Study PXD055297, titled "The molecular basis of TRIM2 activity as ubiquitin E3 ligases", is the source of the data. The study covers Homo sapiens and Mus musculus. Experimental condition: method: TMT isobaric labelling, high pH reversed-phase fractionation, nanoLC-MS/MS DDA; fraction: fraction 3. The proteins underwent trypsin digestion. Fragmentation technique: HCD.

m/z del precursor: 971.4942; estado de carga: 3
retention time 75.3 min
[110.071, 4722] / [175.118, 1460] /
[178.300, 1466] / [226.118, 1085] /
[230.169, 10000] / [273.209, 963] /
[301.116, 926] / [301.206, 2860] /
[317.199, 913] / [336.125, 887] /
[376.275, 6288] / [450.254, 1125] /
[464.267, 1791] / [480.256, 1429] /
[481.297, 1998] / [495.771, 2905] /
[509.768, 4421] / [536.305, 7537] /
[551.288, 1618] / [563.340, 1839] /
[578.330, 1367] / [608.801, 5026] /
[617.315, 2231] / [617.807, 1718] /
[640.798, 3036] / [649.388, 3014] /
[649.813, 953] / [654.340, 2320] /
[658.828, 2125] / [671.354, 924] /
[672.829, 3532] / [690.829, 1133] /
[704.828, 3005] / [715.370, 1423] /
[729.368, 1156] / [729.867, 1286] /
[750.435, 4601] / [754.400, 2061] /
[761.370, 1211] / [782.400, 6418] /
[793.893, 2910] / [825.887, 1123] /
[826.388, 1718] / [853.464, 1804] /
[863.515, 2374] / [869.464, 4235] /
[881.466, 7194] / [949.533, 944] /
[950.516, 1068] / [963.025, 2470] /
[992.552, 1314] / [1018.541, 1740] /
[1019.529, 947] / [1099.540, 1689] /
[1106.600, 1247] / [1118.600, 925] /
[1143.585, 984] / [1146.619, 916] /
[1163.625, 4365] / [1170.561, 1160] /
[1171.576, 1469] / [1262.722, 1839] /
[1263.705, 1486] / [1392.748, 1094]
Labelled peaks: 376.275: y1, 536.305: y2, 649.388: y3, 750.435: y4, 863.515: y5, 992.552: y6, 1106.600: y7, 1163.625: y8, 301.206: b1, 464.267: b2, 654.340: b3, 782.400: b4, 881.466: b5, 1018.541: b6, 509.768: b6²⁺, 640.798: b8²⁺, 704.828: b9²⁺, 761.370: b10²⁺, 825.887: b11²⁺, 273.209: a1, 754.400: a4, 301.116: internal GNE, 110.071: H immonium, 230.169: intact tag, 826.388: b11²⁺ M+1
Candidate: [TMT6plex]-AYW[Trp->Kynurenin]QVHM[Oxidation]DQLEVGNELTLC[Carbamidomethyl]K[TMT6plex]
Confidence: 90%
Elemental formula: C122[13C]8H204N30[15N]2O39S2; Theoretical neutral mass: 2911.4614 Da; Mass error: -0.2 ppm; Explained intensity: 57%; Bonds covered: 18 of 19; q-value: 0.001; Neutral mass: 2911.461 Da; Stretches of unproven order: M7-D8